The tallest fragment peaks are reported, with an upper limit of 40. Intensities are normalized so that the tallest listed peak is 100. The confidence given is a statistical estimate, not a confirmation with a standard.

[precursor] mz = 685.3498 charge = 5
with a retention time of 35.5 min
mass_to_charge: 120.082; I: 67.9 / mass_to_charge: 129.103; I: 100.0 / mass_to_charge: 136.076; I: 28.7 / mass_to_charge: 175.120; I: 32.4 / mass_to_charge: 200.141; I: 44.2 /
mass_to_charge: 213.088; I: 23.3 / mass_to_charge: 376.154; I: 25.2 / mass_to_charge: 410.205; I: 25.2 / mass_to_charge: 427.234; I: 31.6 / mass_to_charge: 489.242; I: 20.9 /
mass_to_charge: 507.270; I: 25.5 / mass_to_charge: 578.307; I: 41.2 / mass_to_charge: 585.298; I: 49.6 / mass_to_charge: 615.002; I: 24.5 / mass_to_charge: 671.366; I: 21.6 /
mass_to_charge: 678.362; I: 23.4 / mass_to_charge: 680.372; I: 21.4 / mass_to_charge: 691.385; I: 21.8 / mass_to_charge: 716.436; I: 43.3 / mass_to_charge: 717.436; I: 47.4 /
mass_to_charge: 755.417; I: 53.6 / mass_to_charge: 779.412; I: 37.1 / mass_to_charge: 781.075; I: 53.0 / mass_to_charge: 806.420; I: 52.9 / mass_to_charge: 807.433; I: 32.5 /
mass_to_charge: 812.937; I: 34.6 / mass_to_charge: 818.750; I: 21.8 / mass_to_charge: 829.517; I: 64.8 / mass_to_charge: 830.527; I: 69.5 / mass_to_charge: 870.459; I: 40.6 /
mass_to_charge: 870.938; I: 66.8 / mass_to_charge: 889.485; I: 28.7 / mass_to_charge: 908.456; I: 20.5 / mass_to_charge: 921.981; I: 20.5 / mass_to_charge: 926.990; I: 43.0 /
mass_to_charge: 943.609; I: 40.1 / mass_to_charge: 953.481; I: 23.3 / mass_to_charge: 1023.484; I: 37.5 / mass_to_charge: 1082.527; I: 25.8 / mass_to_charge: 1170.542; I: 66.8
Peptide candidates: {"HIQQALDFEPDYIIDDGGDLVTTIHRERR": "high"}
Molecular formula: C149H232N44O49; Calculated mass: 3421.7015 Da; Mass error: +3.3 ppm; Share of listed intensity explained: 37%; Backbone bonds with an ion: 11 of 28; Organism: Acididesulfobacillus acetoxydans; Order not fixed by the main ion series: H1-Q4, P10-I13, G17-R28
Assigned peaks: {"F immonium": 120.082, "Y immonium": 136.076, "y1+": 175.120, "internal PDY": 376.154, "b4+": 507.270, "b5+": 578.307, "b6+": 691.385, "y13++": 755.417, "y20+++": 781.075, "b7+": 806.420, "y14++": 812.937, "y15++": 870.459, "y16++": 926.990, "b8+": 953.481, "b9+": 1082.527}
Likely co-fragmented peptide: AKFDETVDAAFR/2 at m/z 685.35, with b2+ 200.141, y6+ 678.362, y7+ 779.412, y8+ 908.456, y9+ 1023.484, y10+ 1170.542

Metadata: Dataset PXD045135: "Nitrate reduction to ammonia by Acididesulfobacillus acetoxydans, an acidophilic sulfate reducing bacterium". This one is from Acididesulfobacillus acetoxydans. Peptides were generated by digestion with trypsin. Instrument: Orbitrap Exploris 480, HCD.